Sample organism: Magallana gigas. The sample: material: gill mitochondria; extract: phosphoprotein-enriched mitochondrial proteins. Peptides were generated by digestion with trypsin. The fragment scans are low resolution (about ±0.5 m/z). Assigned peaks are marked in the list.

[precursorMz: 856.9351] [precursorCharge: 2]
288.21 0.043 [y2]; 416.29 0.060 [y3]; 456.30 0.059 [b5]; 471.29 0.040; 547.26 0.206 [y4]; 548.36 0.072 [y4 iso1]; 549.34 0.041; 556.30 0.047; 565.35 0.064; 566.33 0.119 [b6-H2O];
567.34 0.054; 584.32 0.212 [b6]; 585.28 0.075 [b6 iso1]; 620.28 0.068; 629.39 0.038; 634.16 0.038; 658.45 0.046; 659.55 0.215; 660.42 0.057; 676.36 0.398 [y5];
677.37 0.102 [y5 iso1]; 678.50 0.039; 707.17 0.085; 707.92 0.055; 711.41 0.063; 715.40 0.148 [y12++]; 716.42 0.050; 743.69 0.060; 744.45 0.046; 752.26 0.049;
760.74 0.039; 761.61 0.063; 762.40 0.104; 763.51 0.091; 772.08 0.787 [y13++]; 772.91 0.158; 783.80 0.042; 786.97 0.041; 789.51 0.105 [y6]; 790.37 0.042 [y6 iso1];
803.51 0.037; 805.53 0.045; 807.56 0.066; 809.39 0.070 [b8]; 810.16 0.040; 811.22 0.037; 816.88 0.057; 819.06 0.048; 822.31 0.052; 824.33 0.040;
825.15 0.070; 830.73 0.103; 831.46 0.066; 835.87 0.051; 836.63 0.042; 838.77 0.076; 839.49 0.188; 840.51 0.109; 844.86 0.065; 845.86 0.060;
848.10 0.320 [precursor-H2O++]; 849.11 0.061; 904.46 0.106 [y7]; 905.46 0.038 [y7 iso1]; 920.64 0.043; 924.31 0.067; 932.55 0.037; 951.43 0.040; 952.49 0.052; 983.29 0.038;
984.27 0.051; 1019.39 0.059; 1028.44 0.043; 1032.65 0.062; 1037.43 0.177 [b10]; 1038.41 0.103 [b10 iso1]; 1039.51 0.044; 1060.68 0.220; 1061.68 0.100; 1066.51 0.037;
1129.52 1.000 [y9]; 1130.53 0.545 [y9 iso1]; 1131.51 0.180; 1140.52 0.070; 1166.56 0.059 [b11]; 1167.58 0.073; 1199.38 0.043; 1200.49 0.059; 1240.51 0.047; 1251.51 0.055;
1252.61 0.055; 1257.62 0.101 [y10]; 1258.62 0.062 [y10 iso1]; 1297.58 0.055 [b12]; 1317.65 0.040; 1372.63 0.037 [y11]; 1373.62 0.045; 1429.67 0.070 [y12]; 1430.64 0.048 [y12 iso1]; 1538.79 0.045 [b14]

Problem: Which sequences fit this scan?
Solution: VAIGDQPQDIEMQIR [99%]

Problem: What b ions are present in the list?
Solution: b5, b6, b8, b10, b11, b12 and b14.

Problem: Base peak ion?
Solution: Ion: y9. m/z: 1129.52. Corresponds to the last 9 residues (PQDIEMQIR), charge 1+.

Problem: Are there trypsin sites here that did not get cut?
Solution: Zero missed sites.